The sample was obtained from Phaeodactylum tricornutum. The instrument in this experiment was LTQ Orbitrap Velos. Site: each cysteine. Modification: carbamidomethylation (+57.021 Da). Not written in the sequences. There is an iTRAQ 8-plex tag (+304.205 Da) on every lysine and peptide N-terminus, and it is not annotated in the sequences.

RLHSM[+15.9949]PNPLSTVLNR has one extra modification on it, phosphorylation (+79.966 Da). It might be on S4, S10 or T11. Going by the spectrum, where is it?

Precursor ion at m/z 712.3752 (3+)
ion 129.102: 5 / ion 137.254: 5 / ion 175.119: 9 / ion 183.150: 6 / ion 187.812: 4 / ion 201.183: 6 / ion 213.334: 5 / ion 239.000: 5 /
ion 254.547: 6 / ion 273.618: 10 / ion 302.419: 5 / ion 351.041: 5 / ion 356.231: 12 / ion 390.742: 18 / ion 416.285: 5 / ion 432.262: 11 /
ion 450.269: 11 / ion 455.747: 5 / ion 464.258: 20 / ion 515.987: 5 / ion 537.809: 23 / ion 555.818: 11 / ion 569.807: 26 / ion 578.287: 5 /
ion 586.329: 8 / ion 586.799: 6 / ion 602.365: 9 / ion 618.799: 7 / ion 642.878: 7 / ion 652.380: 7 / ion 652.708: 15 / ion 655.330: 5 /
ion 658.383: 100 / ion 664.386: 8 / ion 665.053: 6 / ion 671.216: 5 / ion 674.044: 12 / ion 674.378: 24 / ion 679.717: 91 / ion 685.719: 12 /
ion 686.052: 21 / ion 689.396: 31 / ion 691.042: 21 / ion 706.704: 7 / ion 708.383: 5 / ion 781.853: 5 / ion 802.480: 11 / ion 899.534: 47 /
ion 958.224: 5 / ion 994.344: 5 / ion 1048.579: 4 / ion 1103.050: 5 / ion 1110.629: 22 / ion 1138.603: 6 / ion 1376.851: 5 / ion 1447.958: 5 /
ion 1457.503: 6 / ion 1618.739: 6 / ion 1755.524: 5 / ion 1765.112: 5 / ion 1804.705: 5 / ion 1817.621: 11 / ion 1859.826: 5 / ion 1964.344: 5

Judged by y6 at 689.396, y8 at 899.534 and y10 at 1110.629, the fit is to S4 and not to S10. Compatible with y6 at 689.396, y8 at 899.534 and y10 at 1110.629: S4. Not compatible: T11. Site assignment: S4 (RLHS[+79.9663]M[+15.9949]PNPLSTVLNR).

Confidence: almost certain, 99%
Marked peaks: 175.119 is y1 | 602.365 is y5 | 689.396 is y6 | 802.480 is y7 | 899.534 is y8 | 450.269 is y8^2 | 1110.629 is y10 | 555.818 is y10^2 | 356.231 is b3^2 | 618.799 is b7^2 | 390.742 is b4-H3PO4^2 | 464.258 is b5-H3PO4^2 | 1138.603 is b7-H3PO4 | 569.807 is b7-H3PO4^2 | 679.717 is precursor-H3PO4^3 | 691.042 is precursor-CH4SO^3 | 706.704 is precursor-NH3^3